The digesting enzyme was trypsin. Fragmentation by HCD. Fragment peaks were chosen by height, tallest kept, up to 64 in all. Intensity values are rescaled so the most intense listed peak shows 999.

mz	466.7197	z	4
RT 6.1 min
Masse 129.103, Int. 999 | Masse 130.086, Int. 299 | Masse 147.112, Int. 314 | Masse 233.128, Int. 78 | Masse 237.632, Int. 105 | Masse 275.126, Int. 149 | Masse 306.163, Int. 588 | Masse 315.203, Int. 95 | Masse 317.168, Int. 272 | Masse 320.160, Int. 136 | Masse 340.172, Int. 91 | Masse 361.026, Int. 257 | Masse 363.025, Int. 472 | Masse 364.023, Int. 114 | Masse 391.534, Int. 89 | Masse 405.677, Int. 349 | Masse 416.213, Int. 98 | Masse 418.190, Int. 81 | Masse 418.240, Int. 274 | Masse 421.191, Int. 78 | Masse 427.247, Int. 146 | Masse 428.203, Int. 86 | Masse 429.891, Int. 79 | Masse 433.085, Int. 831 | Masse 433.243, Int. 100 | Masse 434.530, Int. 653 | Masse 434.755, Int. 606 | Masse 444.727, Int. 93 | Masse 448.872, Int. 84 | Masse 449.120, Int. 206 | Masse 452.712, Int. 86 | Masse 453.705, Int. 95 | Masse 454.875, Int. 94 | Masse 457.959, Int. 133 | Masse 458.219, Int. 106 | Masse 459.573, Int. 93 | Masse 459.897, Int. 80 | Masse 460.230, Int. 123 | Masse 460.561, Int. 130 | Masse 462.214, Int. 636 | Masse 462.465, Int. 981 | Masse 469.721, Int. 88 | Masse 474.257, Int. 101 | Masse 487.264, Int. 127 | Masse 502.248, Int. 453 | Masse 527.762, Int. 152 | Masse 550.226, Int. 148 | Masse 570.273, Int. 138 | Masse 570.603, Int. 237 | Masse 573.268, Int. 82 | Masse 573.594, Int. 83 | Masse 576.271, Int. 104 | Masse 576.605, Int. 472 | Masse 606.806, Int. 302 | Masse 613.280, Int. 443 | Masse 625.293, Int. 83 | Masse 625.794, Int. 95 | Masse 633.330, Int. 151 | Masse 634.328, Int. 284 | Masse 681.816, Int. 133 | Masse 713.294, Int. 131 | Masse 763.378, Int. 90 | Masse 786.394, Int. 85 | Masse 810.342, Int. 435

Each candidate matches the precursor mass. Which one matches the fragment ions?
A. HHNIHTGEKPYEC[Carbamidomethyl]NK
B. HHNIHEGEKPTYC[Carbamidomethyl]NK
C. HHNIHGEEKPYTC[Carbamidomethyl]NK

It is A, HHNIHTGEKPYEC[Carbamidomethyl]NK. The matched b and y ions number 15 for A, 9 for B and 9 for C.

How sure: secure, 99%
Annotation: 129.10 y1-H2O; 462.47 parent-NH3^4; 462.21 parent-H2O^4; 502.25 b4; 613.28 y10^2; 810.34 y6; 405.68 y6^2; 147.11 y1; 130.09 y1-NH3; 527.76 b9^2; 275.13 b2; 550.23 y4; 320.16 b5^2; 681.82 y11^2; 713.29 y5; 576.27 y14^3; 474.26 a4; 416.21 internal TGEK; 454.88 y11^3; 469.72 y7^2; 421.19 y3